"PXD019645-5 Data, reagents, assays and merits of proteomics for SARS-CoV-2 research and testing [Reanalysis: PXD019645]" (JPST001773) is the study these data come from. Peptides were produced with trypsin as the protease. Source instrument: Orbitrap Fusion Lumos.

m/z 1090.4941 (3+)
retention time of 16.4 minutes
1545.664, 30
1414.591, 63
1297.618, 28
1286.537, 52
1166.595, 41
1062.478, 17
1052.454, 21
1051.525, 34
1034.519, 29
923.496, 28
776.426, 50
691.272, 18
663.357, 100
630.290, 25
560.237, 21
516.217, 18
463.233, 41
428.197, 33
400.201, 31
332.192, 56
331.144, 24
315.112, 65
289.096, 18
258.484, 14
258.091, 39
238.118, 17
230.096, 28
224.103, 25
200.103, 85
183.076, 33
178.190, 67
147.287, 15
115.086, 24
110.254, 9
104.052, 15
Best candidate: AQVC[+57.0215]QQAEHSFAGMPC[+57.0215]GIMDQFISLMGQK [0.90]
Monoisotopic mass: 3268.4596 Da
Precursor mass error: +0.3 ppm
Bonds covered: 12 of 28
Precursor neutral mass: 3268.460 Da
Order not shown by the fragments: A1-Q2, V3-H9, S10-F11, A12-G13, P15-I18, D20-Q21, S24-L25, G27-K29
Peak annotations: 332.19 y3, 463.23 y4, 663.36 y6, 776.43 y7, 923.50 y8, 1166.60 y10, 1297.62 y11, 200.10 b2, 1052.45 b9, 1286.54 b11, 1414.59 b13, 1545.66 b14, 1034.52 y9-NH3, 183.08 b2-NH3, 230.10 internal PC[+57.0215]-CO, 258.09 internal PC[+57.0215], 289.10 internal C[+57.0215]Q, 315.11 internal PC[+57.0215]G, 331.14 internal C[+57.0215]GI, 428.20 internal PC[+57.0215]GI, 104.05 imm. M